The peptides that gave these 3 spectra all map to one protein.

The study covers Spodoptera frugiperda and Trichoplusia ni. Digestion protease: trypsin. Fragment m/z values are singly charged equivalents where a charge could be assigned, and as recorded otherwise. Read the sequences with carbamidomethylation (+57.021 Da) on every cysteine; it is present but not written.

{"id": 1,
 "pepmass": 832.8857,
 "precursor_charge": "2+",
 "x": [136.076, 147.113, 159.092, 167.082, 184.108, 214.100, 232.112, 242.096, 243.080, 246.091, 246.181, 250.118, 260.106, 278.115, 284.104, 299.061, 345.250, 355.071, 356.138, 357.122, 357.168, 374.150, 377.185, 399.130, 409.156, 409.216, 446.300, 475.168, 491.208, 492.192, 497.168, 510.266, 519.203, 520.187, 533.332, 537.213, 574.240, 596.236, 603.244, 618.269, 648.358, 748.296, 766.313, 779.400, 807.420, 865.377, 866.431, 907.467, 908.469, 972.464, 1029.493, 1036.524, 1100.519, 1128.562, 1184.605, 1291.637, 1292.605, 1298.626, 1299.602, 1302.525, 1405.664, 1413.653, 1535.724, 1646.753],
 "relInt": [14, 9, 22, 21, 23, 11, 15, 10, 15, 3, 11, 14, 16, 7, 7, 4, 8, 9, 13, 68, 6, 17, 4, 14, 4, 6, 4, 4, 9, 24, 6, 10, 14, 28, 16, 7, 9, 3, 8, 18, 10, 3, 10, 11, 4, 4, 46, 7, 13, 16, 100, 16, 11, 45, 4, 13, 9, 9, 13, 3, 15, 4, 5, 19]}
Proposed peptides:
1. QMNYVYSMDSTVVK [secure]
Fragment ions: 136.076: imm Y, 147.113: y1, 232.112: a2, 242.096: b2-H2O, 243.080: b2-NH3, 246.091: internal MN, 246.181: y2, 250.118: internal NY-CO, 260.106: b2, 278.115: internal NY, 345.250: y3, 356.138: b3-H2O, 357.122: b3-NH3, 374.150: b3, 377.185: internal NYV, 409.156: internal MNY, 446.300: y4, 497.168: internal YSMD, 519.203: b4-H2O, 520.187: b4-NH3, 533.332: y5, 537.213: b4, 618.269: b5-H2O, 648.358: y6, 779.400: y7, 866.431: y8, 1029.493: y9, 1128.562: y10, 1291.637: y11, 1302.525: b11-H2O, 1405.664: y12

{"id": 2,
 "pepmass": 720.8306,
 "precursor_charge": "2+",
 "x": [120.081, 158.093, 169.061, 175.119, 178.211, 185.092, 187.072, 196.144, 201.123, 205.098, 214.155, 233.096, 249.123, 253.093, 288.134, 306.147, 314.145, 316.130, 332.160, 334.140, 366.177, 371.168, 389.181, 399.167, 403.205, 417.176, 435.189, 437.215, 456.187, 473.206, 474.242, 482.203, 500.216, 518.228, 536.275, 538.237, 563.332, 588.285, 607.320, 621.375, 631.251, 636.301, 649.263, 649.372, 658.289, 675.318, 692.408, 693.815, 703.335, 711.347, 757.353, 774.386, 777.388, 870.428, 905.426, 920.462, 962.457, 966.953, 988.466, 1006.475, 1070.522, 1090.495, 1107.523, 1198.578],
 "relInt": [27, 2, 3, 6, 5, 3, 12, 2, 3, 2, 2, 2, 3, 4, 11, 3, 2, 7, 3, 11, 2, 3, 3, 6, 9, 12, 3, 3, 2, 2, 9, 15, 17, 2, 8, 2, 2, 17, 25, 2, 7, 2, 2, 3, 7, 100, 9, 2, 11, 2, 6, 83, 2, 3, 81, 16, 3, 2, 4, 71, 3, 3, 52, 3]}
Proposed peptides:
1. EGFTTMVSNAGGNR [secure]
Fragment ions: 120.081: imm F, 158.093: y1-NH3, 169.061: b2-H2O, 175.119: y1, 187.072: b2, 205.098: internal GF, 233.096: internal TM, 249.123: internal FT, 306.147: a3, 316.130: b3-H2O, 334.140: b3, 403.205: y4, 417.176: b4-H2O, 435.189: b4, 474.242: y5, 518.228: b5-H2O, 588.285: y6, 649.263: b6-H2O, 658.289: y7-NH3, 675.318: y7, 757.353: y8-NH3, 774.386: y8, 905.426: y9, 988.466: y10-H2O, 1006.475: y10, 1090.495: y11-NH3, 1107.523: y11

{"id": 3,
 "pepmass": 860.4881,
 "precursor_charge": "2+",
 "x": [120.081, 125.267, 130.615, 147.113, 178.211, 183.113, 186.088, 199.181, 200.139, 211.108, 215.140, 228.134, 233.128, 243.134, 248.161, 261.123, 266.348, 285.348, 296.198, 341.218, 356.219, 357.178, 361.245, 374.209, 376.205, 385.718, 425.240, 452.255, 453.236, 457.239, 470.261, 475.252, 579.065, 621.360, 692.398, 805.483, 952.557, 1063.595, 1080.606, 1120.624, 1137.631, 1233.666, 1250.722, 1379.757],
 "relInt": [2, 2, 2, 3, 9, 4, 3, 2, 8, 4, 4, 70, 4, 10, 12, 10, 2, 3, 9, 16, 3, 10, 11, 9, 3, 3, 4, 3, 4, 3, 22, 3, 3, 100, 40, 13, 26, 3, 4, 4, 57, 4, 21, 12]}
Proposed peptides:
1. LNLELGQFLAPYITK [secure]
Fragment ions: 120.081: imm F, 147.113: y1, 186.088: internal GQ, 200.139: a2, 211.108: b2-NH3, 215.140: internal IT, 228.134: b2, 233.128: internal PY-CO, 243.134: internal LE, 248.161: y2, 261.123: internal PY, 341.218: b3, 356.219: internal LEL, 357.178: internal NLE, 361.245: y3, 374.209: internal PYI, 452.255: b4-H2O, 453.236: b4-NH3, 470.261: b4, 475.252: internal PYIT, 621.360: y5, 692.398: y6, 805.483: y7, 952.557: y8, 1080.606: y9, 1137.631: y10, 1250.722: y11, 1379.757: y12

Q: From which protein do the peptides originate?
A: Nucleolar protein 10 (LOC113501403, A0A7E5WCF9, Trichoplusia ni).

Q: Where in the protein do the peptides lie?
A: LNLELGQFLAPYITK (161-175), QMNYVYSMDSTVVK (283-296), EGFTTMVSNAGGNR (605-618).

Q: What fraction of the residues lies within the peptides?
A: 43 of the 1143 residues, or 4%.